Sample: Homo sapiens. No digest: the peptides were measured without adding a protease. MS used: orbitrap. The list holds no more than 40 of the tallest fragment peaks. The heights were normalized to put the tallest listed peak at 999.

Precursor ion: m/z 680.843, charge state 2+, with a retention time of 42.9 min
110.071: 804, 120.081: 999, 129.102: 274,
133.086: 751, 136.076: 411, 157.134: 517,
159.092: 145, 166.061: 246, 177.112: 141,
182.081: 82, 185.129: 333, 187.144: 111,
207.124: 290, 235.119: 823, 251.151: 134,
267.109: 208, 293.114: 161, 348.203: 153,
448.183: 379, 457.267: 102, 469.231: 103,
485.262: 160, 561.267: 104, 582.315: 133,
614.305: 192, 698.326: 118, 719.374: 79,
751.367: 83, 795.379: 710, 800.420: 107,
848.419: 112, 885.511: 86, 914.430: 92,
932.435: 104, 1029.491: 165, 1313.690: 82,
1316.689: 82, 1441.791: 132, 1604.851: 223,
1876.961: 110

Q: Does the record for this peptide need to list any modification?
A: No.

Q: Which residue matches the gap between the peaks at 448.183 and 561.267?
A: The observed gap, 113.084, agrees with the residue mass of leucine or isoleucine (L/I), 113.084.

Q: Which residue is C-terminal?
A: Tyrosine, i.e. Y.

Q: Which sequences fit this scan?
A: ALFPHPHIHEY (firm)

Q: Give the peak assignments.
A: {"y1": 182.081, "y3": 448.183, "y4": 561.267, "y5": 698.326, "y6": 795.379, "y7": 932.435, "y8": 1029.491, "b2": 185.129, "b7": 800.420, "y2-H2O": 293.114, "y7-H2O": 914.430, "a2": 157.134, "int(PH-CO)": 207.124, "int(PH)": 235.119, "int(HI)": 251.151, "int(HE)": 267.109, "int(PHI)": 348.203, "int(PHPH)": 469.231, "int(HPHI)": 485.262, "int(PHPHI)": 582.315, "int(PHIHE)": 614.305, "int(PHPHIH)": 719.374, "immonium H": 110.071, "immonium F": 120.081, "immonium Y": 136.076}

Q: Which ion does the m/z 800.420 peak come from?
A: Peak at m/z 800.420, assigned b7: the first 7 residues (ALFPHPH), charge 1+.

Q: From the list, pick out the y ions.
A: y1, y3, y4, y5, y6, y7 and y8.

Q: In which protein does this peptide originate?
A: FHF complex subunit HOOK-interacting protein 2B (FHIP2B, Q86V87), residues 633 to 643.